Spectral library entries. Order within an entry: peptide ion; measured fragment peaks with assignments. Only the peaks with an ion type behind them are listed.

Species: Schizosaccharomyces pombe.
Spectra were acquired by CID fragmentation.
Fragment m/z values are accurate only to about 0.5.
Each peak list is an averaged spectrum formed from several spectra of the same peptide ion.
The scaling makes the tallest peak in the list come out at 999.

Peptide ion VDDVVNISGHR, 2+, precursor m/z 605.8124
• 215.2	62 = b2
• 330.1	287 = b3
• 369.2	253 = y3
• 391.9	72 = y7 2+
• 401.2	153 = a4
• 429.2	250 = b4
• 441.4	133 = y8 2+
• 456.3	754 = y4
• 457.2	133 = y4 isotope
• 498.9	543 = y9 2+
• 500.3	63 = a5
• 528.2	81 = b5
• 556.5	216 = y10 2+
• 569.3	343 = y5
• 597.0	871 = precursor-H2O 2+
• 625.4	70 = b6-NH3
• 642.3	46 = b6
• 683.3	999 = y6
• 684.4	221 = y6 isotope
• 738.3	86 = b7-NH3
• 755.4	104 = b7
• 782.5	793 = y7
• 783.4	231 = y7 isotope
• 881.4	85 = y8 or b9-H2O
• 996.5	89 = y9
• 1036.4	100 = b10
Posterior probability: 99%

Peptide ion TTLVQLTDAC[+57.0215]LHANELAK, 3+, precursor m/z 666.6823
• 298.2	104 = b3-H2O
• 316.2	41 = b3
• 415.3	73 = b4
• 528.6	109 = y9 2+ or y14 3+
• 564.0	104 = y10 2+
• 599.7	245 = y16 3+ or b11-H2O 2+
• 621.6	173 = y11 2+
• 638.4	51 = b6-H2O
• 639.5	90 = b6-NH3
• 645.5	51 = y6
• 656.4	55 = b6
• 728.7	488 = y13 2+
• 792.6	852 = y14 2+
• 841.9	475 = y15 2+
• 898.7	999 = y16 2+
Posterior probability: 99%

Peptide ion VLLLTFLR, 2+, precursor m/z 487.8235
• 185.1	134 = a2
• 213.2	177 = b2
• 326.2	170 = b3
• 435.5	126 = y3
• 439.3	100 = b4
• 478.7	412 = precursor-H2O 2+
• 522.3	106 = b5-H2O
• 536.4	411 = y4
• 649.6	349 = y5
• 762.5	999 = y6
• 763.6	154 = y6 isotope
• 800.5	56 = b7
Posterior probability: 99%

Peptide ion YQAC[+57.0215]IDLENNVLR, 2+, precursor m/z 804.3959
• 275.1	62 = b2-NH3
• 288.3	66 = y2
• 292.0	173 = b2
• 345.0	66 = b3-H2O
• 363.1	163 = b3
• 387.4	82 = y3
• 501.4	160 = y4
• 608.2	81 = a5
• 615.4	184 = y5
• 636.1	308 = b5
• 637.1	65 = b5 isotope
• 658.7	126 = y11 2+
• 722.9	117 = y12 2+
• 744.4	287 = y6
• 745.5	142 = y6 isotope
• 795.1	155 = precursor-H2O 2+
• 857.4	225 = y7
• 864.3	116 = b7
• 972.4	751 = y8
• 973.4	200 = y8 isotope
• 1085.4	399 = y9
• 1086.3	112 = y9 isotope
• 1089.4	264 = b9-H2O
• 1245.6	424 = y10
• 1303.4	111 = b11-NH3
• 1316.5	999 = y11
• 1317.5	302 = y11 isotope
• 1433.5	191 = b12
Posterior probability: 99%